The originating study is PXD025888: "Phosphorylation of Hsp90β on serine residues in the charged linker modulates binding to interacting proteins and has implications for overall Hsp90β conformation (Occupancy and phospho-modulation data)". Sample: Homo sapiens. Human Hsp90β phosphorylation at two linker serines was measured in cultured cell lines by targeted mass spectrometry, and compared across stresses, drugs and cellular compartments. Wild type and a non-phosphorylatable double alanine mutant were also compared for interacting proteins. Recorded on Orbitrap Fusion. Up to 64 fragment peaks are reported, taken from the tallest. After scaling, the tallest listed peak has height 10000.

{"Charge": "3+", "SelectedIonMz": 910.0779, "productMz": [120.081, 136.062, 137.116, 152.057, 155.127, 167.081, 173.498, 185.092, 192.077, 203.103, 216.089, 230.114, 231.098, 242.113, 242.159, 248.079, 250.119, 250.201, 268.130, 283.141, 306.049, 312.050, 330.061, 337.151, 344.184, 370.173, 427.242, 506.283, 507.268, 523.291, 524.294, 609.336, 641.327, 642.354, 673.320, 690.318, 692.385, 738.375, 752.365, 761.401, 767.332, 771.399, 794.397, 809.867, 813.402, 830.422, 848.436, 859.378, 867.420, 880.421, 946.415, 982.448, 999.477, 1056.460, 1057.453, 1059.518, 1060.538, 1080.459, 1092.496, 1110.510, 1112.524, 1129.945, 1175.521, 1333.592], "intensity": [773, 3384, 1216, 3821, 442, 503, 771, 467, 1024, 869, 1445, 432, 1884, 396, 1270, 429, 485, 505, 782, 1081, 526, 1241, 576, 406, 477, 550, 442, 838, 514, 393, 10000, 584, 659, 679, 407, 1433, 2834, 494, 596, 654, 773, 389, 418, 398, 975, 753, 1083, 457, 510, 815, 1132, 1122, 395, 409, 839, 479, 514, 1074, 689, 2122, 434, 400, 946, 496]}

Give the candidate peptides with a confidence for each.
TEIK(+8.01)EEEDQPSTSATQSS(+79.97)PAPGQSK(+8.01)
Confidence: very high, 98%
Other candidates: none

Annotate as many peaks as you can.
- 155.127: y1
- 242.159: y2
- 427.242: y4
- 524.294: y5
- 692.385: y7
- 859.378: y8
- 946.415: y9
- 1175.521: y11
- 1333.592: y13
- 809.867: y16^2
- 231.098: b2
- 344.184: b3
- 609.336: b5
- 738.375: b6
- 867.420: b7
- 982.448: b8
- 1110.510: b9
- 137.116: y1-H2O
- 506.283: y5-H2O
- 507.268: y5-NH3
- 761.401: y8-H3PO4
- 848.436: y9-H3PO4
- 1056.460: y10-H2O
- 1057.453: y10-NH3
- 1092.496: b9-H2O
- 203.103: a2
- 167.081: internal PS-H2O
- 185.092: internal PS
- 230.114: internal TQ
- 250.201: internal IK(+8.01)
- 283.141: internal PGQ
- 370.173: internal PGQS